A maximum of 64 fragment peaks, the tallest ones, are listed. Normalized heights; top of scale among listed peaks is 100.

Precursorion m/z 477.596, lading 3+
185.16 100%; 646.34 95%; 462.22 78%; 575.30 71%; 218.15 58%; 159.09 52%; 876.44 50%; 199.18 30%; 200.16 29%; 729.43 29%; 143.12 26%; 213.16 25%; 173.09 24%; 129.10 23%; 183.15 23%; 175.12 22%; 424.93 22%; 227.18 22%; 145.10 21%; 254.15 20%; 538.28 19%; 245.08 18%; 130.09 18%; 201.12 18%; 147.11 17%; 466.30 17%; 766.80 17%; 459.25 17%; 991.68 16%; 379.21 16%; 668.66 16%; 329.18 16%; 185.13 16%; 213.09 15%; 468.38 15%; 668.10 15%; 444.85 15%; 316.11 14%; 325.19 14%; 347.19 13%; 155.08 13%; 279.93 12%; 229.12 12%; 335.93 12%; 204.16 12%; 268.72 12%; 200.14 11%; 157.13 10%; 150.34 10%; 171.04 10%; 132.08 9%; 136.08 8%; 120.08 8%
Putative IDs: {"VIGLTATEAIDEAK": "almost certain"}
Modified residues: none
Chemical formula: C62H107N15O23
Calculated mass: 1429.7664 Da
Bond coverage: 8 of 13
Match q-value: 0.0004
Protein match: Glutamate synthase (THSYN_22505, A0A2K8UD26)
Protein positions: 576-589
Species: Candidatus Thiodictyon
Precursor neutral mass: 1429.766 Da
Order taken from the database: V1-I2, G3-A6, T7-E8
Labelled peaks:
185.16 100% (a_2); 646.34 95% (y_6); 462.22 78% (y_4); 575.30 71% (y_5); 218.15 58% (y_2); 159.09 52% (?); 876.44 50% (y_8); 199.18 30% (?); 200.16 29% (?); 729.43 29% (?); 143.12 26% (?); 213.16 25% (b_2); 173.09 24% (int(TA)); 129.10 23% (y_1-H2O); 183.15 23% (?); 175.12 22% (?); 424.93 22% (?); 227.18 22% (?); 145.10 21% (int(TA-CO)); 254.15 20% (?); 538.28 19% (?); 245.08 18% (int(DE)); 130.09 18% (y_1-NH3); 201.12 18% (y_2-NH3); 147.11 17% (y_1); 466.30 17% (b_5-H2O); 766.80 17% (?); 459.25 17% (?); 991.68 16% (?); 379.21 16% (?); 668.66 16% (?); 329.18 16% (y_3-H2O); 185.13 16% (int(AI)); 213.09 15% (?); 468.38 15% (?); 668.10 15% (?); 444.85 15% (?); 316.11 14% (int(DEA)); 325.19 14% (?); 347.19 13% (y_3); 155.08 13% (int(TA-H2O)); 279.93 12% (?); 229.12 12% (int(ID)); 335.93 12% (?); 204.16 12% (?); 268.72 12% (?); 200.14 11% (y_2-H2O); 157.13 10% (int(AI-CO)); 150.34 10% (?); 171.04 10% (?); 132.08 9% (?); 136.08 8% (?); 120.08 8% (?)

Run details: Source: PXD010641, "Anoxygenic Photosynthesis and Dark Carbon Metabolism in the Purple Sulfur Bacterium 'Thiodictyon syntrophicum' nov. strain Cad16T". Source organism: Candidatus Thiodictyon syntrophicum str. Cad16. The sample: strain: Cad16T; genome: GCA_002813775.1; material: cells from in situ dialysis bag culture; medium: autotrophic Pfennig's medium II; setting: Lake Cadagno chemocline, in situ. Protein digestion was performed with trypsin. Peptides were fragmented with HCD and the spectra were recorded on Q Exactive.